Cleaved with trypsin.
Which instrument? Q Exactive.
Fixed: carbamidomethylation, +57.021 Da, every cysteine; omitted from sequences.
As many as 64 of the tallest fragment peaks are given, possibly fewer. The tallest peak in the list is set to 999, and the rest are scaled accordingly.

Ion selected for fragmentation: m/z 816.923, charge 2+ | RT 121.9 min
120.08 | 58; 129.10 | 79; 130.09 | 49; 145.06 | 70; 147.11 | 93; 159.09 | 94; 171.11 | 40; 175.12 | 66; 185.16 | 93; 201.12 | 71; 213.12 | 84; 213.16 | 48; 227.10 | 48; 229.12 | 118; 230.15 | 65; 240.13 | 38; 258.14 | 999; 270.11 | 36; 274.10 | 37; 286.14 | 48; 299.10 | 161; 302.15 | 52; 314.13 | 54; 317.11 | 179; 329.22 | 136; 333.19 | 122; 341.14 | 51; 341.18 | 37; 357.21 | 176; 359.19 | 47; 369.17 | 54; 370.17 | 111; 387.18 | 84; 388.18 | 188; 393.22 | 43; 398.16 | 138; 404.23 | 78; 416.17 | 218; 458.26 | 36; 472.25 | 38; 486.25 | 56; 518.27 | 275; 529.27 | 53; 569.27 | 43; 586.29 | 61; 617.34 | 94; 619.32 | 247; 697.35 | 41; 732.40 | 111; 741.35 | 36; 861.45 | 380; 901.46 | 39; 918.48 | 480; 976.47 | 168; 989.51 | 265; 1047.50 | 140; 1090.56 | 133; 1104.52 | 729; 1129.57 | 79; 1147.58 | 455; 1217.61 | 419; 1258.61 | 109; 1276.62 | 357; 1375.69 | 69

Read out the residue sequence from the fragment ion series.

Charge 2+ and m/z 816.923 put the neutral mass of the precursor at 1631.831 Da.

y-ion ladder, read starting at the C-terminus, from H2O plus a proton (19.018):
y1 147.11: +128.09 = K
y2 333.19: +186.08 = W
y3 404.23: +71.04 = A
y4 518.27: +114.04 = N
y5 617.34: +99.07 = V
y7 861.45: +244.11 = maybe F + P, or L/I + M; order not shown
y8 918.48: +57.03 = G
y9 989.51: +71.03 = A
y10 1090.56: +101.05 = T
y11 1147.58: +57.02 = G
y12 1276.62: +129.04 = E
y13 1375.69: +99.07 = V
Last y -> MH+ (whole peptide): 257.15 = maybe E + K, or R + T; order not shown

b series, read from the N-terminus, starting from a proton (1.007):
b2 145.06: +144.05 = maybe G + S; order not shown
b3 258.14: +113.08 = L/I
b4 357.21: +99.07 = V
b5 486.25: +129.04 = E

Together the steps give <144.05>LVEGTAG<244.11>VNAWK, with each open stretch written as its mass. L = Leu or Ile.

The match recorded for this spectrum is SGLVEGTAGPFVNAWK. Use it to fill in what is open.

- SG: calculated 144.053, observed 144.05
- PF: calculated 244.121, observed 244.11
Peptide mass: 1631.831 Da (calculated).

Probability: 0.99
Fragment matches:
* 120.08 = F immonium
* 129.10 = y1-H2O
* 130.09 = y1-NH3
* 145.06 = b2
* 147.11 = y1
* 159.09 = W immonium
* 171.11 = int GL
* 185.16 = int LV-CO
* 201.12 = int VE-CO
* 213.16 = int LV
* 229.12 = int VE
* 230.15 = a3
* 240.13 = b3-H2O
* 258.14 = b3
* 286.14 = int VEG
* 302.15 = int GPF
* 329.22 = a4
* 333.19 = y2
* 357.21 = b4
* 387.18 = int VEGT
* 404.23 = y3
* 458.26 = a5
* 486.25 = b5
* 518.27 = y4
* 617.34 = y5
* 697.35 = b8-H2O
* 861.45 = y7
* 901.46 = y8-NH3
* 918.48 = y8
* 989.51 = y9
* 1090.56 = y10
* 1129.57 = y11-H2O
* 1147.58 = y11
* 1258.61 = y12-H2O
* 1276.62 = y12
* 1375.69 = y13